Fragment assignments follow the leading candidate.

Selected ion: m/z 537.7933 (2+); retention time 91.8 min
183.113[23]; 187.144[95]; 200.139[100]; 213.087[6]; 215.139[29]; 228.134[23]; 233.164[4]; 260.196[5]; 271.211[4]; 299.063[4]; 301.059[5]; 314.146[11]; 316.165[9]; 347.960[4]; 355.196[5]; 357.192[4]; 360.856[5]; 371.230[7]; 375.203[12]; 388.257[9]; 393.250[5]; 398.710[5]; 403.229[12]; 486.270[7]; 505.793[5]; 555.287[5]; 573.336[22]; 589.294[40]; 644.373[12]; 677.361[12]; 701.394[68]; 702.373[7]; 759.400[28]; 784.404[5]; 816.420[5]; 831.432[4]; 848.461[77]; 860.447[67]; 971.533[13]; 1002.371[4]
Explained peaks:
403.23  y3 +LDR
589.29  y5 +GE
702.37  y6 +I
759.40  y7 +G
860.45  y8 +T
215.14  b2 +TL
355.20  b4-H2O
187.14  a2
ID: TLTGIGELDR
Reliability: 99%
Precursor error: +0.3 ppm
Explained intensity: 37%
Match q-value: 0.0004
Species: Chlorobaculum tepidum
Probable second peptide in the scan: NLFGAGQQLK (2+, m/z 538.30): b2 228.13, y2 260.20, b3 375.20, y3 388.26, y5 573.34, y6 644.37, y7 701.39, y8 848.46

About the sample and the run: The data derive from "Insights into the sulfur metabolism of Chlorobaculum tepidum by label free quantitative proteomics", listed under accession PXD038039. The sample comes from Chlorobaculum tepidum TLS. Conditions of this sample: material: whole cell lysate; time: 40 hours post incubation. Protease used: trypsin. Fragmentation was carried out by HCD.